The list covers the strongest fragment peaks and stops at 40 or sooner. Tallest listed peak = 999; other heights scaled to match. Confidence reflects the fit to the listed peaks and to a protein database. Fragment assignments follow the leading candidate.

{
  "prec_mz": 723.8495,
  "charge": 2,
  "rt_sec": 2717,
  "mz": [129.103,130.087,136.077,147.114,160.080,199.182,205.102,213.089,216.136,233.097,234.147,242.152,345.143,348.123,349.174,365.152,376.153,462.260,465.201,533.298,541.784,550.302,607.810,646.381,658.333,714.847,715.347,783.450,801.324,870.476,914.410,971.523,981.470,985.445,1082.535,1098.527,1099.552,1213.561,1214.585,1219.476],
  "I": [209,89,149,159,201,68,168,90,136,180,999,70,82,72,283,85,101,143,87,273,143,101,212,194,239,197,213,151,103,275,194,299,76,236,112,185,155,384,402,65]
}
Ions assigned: 234.147 (y2) | 1213.561 (b11) | 971.523 (y9) | 349.174 (y3) | 870.476 (y8) | 533.298 (y5) | 658.333 (y12^2) | 985.445 (b9) | 715.347 (p-17^2) | 607.810 (y11^2) | 129.103 (y1-18) | 714.847 (p-18^2) | 914.410 (b8) | 646.381 (y6) | 1098.527 (b10) | 233.097 (b2) | 205.102 (a2) | 147.114 (y1) | 783.450 (y7) | 541.784 (y10-17^2) | 462.260 (y4) | 216.136 (y2-18) | 801.324 (b7) | 130.087 (y1-17) | 345.143 (TDQ internal) | 348.123 (b3)
Peptide candidates:
1) MTDQTSHLALDSK | 99%
Modifications: none
Chemical formula: C59H99N17O23S
Monoisotopic mass: 1445.6820 Da
Backbone bonds with an ion: 12 of 12
Taxon: Homo sapiens
Residues the ladder does not order: none

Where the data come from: The specimen is from Homo sapiens. Fragmentation method: HCD.